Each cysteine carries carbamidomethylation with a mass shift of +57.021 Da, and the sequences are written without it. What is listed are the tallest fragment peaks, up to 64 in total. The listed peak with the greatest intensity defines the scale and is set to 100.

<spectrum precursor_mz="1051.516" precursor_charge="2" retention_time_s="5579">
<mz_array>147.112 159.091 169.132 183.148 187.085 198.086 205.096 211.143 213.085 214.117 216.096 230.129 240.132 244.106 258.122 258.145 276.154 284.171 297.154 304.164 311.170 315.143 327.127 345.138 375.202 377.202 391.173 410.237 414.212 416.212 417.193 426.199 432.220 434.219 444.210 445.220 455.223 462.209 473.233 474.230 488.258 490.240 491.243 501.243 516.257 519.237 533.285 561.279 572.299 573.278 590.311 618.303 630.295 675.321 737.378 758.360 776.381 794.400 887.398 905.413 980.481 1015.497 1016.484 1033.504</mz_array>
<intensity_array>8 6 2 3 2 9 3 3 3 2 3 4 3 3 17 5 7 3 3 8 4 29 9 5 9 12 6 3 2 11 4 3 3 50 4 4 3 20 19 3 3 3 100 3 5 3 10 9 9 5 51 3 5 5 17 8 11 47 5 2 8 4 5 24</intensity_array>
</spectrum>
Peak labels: 147.112 -> y1, 183.148 -> a2, 211.143 -> b2, 284.171 -> y2
Interpretation: IPVNVQDMGIDLMSFSAHK - 50%
Measured neutral mass: 2101.017 Da

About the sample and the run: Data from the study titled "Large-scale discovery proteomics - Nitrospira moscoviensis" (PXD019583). Origin (species): Nitrospira moscoviensis. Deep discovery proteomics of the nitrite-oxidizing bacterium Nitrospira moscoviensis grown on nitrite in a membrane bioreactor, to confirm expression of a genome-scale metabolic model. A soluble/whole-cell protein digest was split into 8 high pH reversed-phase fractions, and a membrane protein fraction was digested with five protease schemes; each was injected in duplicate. Experimental condition: run type: fraction series; strain: M-1; genome: NZ_CP011801.1; material: cells; medium: NOB mineral salts medium with nitrite; setting: membrane bioreactor, steady state; extract: soluble protein fraction, high pH reversed-phase fractionated; fraction: high pH fraction 6. The protein sample was treated with trypsin for digestion. Spectra were acquired on Q Exactive.